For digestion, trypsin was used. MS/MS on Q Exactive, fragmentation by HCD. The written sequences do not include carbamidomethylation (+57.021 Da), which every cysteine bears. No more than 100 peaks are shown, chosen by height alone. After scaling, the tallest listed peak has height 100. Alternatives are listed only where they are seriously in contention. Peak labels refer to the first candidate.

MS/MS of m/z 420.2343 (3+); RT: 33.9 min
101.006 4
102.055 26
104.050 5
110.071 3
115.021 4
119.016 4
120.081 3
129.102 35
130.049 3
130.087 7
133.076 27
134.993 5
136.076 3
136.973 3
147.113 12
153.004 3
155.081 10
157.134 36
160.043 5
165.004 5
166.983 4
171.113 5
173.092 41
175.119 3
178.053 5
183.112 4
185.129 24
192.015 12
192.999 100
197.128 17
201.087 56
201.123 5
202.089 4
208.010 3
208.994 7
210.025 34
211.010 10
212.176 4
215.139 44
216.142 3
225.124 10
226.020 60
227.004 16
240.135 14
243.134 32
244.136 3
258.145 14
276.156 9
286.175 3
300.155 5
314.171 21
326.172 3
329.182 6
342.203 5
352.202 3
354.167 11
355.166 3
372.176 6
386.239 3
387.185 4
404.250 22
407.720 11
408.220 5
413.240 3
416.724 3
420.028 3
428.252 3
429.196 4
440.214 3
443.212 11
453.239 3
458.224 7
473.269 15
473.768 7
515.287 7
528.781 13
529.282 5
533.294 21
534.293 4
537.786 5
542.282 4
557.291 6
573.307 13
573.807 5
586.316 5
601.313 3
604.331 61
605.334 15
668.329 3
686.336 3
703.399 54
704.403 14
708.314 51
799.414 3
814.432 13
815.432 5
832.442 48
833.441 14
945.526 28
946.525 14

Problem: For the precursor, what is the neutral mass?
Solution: The neutral mass is 1257.681 Da, from (m/z − 1.00728) × 3.

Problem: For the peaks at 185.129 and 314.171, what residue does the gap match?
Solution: The gap equals 129.042 and corresponds to glutamate (E), which has a residue mass of 129.043.

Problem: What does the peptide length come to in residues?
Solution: The peptide is 11 residues long.

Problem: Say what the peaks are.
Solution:
m/z 147.113: y1
m/z 276.156: y2
m/z 404.250: y3
m/z 533.294: y4
m/z 604.331: y5
m/z 703.399: y6
m/z 352.202: y6^2+
m/z 832.442: y7
m/z 416.724: y7^2+
m/z 945.526: y8
m/z 473.269: y8^2+
m/z 537.786: y9^2+
m/z 573.307: y10^2+
m/z 185.129: b2
m/z 314.171: b3
m/z 129.102: y1-18
m/z 130.087: y1-17
m/z 258.145: y2-18
m/z 386.239: y3-18
m/z 515.287: y4-18
m/z 586.316: y5-18
m/z 814.432: y7-18
m/z 407.720: y7-18^2+
m/z 528.781: y9-18^2+
m/z 157.134: a2
m/z 286.175: a3
m/z 300.155: int(EVA)
m/z 329.182: int(AEK)
m/z 342.203: int(LEV)
m/z 354.167: int(ELE-18)
m/z 372.176: int(ELE)
m/z 387.185: int(EKE)
m/z 413.240: int(LEVA)
m/z 428.252: int(VAEK)
m/z 429.196: int(EVAE)
m/z 443.212: int(AELE)
m/z 458.224: int(AEKE)
m/z 102.055: Imm-E
m/z 408.220: y7-18^2+ iso1
m/z 473.768: y8^2+ iso1
m/z 529.282: y9-18^2+ iso1
m/z 534.293: y4 iso1
m/z 573.807: y10^2+ iso1
m/z 605.334: y5 iso1
m/z 704.403: y6 iso1
m/z 815.432: y7-18 iso1
m/z 833.441: y7 iso1
m/z 946.525: y8 iso1

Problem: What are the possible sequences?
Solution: IAELEVAEKEK (confidence 99%)

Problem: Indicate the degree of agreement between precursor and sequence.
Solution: A theoretical m/z of 420.2345 puts the error at -0.4 ppm.

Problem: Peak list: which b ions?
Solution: b2 and b3.

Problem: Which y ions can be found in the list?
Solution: y1, y2, y3, y4, y5, y6, y7, y8, y9 and y10.

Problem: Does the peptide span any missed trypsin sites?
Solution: 1 left uncut: after K9.